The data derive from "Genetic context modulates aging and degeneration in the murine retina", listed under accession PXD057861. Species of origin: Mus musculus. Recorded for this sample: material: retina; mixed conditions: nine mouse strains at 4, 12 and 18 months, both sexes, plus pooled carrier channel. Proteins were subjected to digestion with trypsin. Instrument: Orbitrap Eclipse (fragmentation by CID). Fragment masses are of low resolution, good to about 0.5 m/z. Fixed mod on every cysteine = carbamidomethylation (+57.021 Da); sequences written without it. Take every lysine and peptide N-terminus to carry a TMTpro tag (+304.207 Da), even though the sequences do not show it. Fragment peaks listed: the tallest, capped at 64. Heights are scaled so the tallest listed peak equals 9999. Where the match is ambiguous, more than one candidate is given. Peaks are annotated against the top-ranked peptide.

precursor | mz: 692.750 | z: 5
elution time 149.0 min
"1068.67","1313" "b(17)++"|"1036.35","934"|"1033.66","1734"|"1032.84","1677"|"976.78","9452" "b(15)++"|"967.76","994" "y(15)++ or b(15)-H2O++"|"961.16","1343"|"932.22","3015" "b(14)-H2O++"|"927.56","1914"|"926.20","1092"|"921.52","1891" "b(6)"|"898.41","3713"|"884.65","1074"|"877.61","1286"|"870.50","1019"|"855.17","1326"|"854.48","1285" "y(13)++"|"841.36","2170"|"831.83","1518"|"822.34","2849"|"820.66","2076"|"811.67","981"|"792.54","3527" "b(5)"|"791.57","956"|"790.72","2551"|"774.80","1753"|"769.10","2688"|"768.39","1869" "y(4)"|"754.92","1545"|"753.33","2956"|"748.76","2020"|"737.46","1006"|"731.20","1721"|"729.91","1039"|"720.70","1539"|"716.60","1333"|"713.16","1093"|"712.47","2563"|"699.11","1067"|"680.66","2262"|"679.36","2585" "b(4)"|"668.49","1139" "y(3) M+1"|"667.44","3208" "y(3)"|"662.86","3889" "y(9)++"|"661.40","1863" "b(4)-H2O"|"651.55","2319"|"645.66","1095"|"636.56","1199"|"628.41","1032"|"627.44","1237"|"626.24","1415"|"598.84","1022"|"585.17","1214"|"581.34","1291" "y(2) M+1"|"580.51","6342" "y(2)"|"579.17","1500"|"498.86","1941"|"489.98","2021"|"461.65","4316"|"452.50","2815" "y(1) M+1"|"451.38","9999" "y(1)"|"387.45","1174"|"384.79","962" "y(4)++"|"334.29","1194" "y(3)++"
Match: TEGSLEGCLDCLLQALAQNNAETSEK (confidence 99%)
Mods: only the fixed ones; Calculated mass: 3458.7154 Da; Matched intensity: 43%; Bond coverage: 10 of 25; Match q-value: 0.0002